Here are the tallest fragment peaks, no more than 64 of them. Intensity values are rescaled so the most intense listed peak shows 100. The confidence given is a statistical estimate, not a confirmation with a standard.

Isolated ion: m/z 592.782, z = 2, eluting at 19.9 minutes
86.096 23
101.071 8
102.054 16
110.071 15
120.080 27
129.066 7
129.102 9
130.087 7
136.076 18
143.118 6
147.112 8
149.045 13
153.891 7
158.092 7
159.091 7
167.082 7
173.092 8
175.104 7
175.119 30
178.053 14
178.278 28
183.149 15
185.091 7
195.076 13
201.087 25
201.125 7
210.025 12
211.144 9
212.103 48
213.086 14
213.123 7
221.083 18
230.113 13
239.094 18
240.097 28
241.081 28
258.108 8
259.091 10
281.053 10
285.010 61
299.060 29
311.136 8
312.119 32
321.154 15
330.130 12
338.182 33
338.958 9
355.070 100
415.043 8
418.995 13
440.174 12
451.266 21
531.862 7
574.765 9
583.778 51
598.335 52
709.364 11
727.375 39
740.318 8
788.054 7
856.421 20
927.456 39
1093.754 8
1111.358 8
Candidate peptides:
* QEAEEFLYR (99%)
Theoretical neutral mass: 1183.5510 Da | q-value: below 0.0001 | Protein match: Proteasome activator complex subunit 2 (PSME2, Q9UL46) | Organism: Homo sapiens | Measured neutral mass: 1183.549 Da | Specificity: one end was not made by the enzyme | Residues whose order the peaks leave open: Q1-E2
Matched peaks:
86.096 23 L/I immonium
101.071 8 a1
102.054 16 E immonium
110.071 15 n/a
120.080 27 F immonium
129.066 7 n/a
129.102 9 n/a
130.087 7 n/a
136.076 18 Y immonium
143.118 6 n/a
147.112 8 n/a
149.045 13 n/a
153.891 7 n/a
158.092 7 y1-NH3
159.091 7 n/a
167.082 7 n/a
173.092 8 int EA-CO
175.104 7 n/a
175.119 30 y1
178.053 14 n/a
178.278 28 n/a
183.149 15 n/a
185.091 7 n/a
195.076 13 n/a
201.087 25 int EA
201.125 7 n/a
210.025 12 n/a
211.144 9 n/a
212.103 48 n/a
213.086 14 n/a
213.123 7 n/a
221.083 18 n/a
230.113 13 a2
239.094 18 n/a
240.097 28 b2-H2O
241.081 28 b2-NH3
258.108 8 b2
259.091 10 int EE
281.053 10 n/a
285.010 61 n/a
299.060 29 n/a
311.136 8 b3-H2O
312.119 32 b3-NH3
321.154 15 y2-NH3
330.130 12 int EAE
338.182 33 y2
338.958 9 n/a
355.070 100 n/a
415.043 8 n/a
418.995 13 n/a
440.174 12 b4-H2O
451.266 21 y3
531.862 7 n/a
574.765 9 n/a
583.778 51 p-H2O++
598.335 52 y4
709.364 11 y5-H2O
727.375 39 y5
740.318 8 n/a
788.054 7 n/a
856.421 20 y6
927.456 39 y7
1093.754 8 n/a
1111.358 8 n/a

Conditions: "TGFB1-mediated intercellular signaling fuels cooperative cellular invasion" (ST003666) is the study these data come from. Taxon: Homo sapiens. Sample details: material: conditioned medium; strain: leader subpopulation. Protease for the digest: trypsin. Instrument = Thermo Orbitrap Fusion Lumos Tribrid; fragmentation = HCD.